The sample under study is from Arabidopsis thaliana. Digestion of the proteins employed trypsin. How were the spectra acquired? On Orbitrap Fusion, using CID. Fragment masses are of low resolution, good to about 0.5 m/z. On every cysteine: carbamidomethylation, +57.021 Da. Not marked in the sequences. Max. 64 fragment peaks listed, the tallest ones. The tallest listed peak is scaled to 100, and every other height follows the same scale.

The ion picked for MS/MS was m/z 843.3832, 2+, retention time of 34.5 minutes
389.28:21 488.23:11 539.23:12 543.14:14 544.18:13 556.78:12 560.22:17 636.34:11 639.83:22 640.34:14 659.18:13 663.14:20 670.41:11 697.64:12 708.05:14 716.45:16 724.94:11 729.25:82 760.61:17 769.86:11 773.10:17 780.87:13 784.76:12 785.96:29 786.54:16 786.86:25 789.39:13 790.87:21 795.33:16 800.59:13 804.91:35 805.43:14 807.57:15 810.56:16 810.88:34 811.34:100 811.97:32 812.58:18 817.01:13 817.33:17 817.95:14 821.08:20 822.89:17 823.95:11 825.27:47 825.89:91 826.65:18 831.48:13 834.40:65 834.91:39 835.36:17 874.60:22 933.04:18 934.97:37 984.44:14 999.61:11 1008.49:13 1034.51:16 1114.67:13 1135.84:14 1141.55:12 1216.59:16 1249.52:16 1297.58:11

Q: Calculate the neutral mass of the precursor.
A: Applying (m/z − 1.00728) × 2 yields 1684.752 Da.

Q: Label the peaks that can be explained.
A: y3 at 389.28 | y4 at 488.23 | y8 at 874.60 | y9 at 1034.51 | y11 at 1249.52 | b12 at 1297.58 | b7-NH3 at 795.33 | p-H2O++ at 834.40

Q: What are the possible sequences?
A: YGSENTCTNGNVLTR (confidence 0.99)

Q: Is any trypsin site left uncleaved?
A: No.